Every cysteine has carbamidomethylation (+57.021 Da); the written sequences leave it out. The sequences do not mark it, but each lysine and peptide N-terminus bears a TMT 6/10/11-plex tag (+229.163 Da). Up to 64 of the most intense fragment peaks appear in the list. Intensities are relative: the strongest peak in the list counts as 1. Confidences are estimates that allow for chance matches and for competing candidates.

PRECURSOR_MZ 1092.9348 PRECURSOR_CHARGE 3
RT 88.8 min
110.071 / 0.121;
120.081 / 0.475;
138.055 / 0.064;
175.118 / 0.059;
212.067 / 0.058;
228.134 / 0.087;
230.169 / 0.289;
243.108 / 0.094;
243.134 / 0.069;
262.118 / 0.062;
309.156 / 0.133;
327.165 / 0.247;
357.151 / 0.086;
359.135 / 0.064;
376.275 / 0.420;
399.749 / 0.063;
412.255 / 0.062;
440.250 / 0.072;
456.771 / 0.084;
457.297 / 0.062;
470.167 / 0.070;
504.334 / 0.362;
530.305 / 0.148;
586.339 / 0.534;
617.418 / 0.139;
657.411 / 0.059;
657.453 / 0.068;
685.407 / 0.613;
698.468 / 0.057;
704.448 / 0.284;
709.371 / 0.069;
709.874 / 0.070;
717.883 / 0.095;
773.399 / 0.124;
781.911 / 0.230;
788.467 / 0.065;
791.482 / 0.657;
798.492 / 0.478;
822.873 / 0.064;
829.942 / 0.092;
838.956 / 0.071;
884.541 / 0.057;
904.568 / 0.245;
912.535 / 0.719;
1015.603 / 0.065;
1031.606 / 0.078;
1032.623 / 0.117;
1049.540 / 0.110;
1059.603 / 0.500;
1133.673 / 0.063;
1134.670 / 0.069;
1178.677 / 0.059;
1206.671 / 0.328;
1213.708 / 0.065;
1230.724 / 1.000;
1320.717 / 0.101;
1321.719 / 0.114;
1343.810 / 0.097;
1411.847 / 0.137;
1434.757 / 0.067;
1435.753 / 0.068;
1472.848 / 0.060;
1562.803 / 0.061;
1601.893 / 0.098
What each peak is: 376.28 = y1 +K; 504.33 = y2 +Q; 617.42 = y3 +L; 704.45 = y4 +S; 791.48 = y5 +S; 904.57 = y6 +I; 1032.62 = y7 +Q; 1133.67 = y8 +T; 1230.72 = y9 +P; 1343.81 = y10 +L; 1472.85 = y11 +E; 1601.89 = y12 +E; 457.30 = b2 +NL; 586.34 = b3 +E; 685.41 = b4 +V; 798.49 = b5 +L; 912.54 = b6 +N; 1059.60 = b7 +F; 1206.67 = b8 +F; 1320.72 = b9 +N; 1434.76 = b10 +N; 1562.80 = b11 +Q; 1015.60 = y7-NH3; 1213.71 = y9-NH3; 657.41 = a4; 884.54 = a6; 1031.61 = a7; 1178.68 = a8; 228.13 = LN internal; 243.11 = NQ internal; 243.13 = LE internal; 262.12 = NF internal; 309.16 = PTQ-H2O internal; 327.17 = PTQ internal; 357.15 = NNQ internal; 440.25 = LPTQ internal; 120.08 = immonium F; 230.17 = whole tag; 1134.67 = y8 13C; 1321.72 = b9 13C; 1435.75 = b10 13C
Sequences that fit:
1) NLEVLNFFNNQIEELPTQISSLQK (prob. 99%)
Mods: only the fixed ones | Calculated mass: 3275.7807 Da | Explained intensity: 82% | From protein: Ras suppressor protein 1 (Rsu1, Q01730) | Taxon: Mus musculus | Precursor neutral mass: 3275.783 Da

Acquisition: Taxonomy: Mus musculus. Experimental condition: strain: C57BL/6N; sex: male and female mixed in TMT set. The digestion used trypsin. Recorded with HCD fragmentation (instrument: Orbitrap Exploris 240).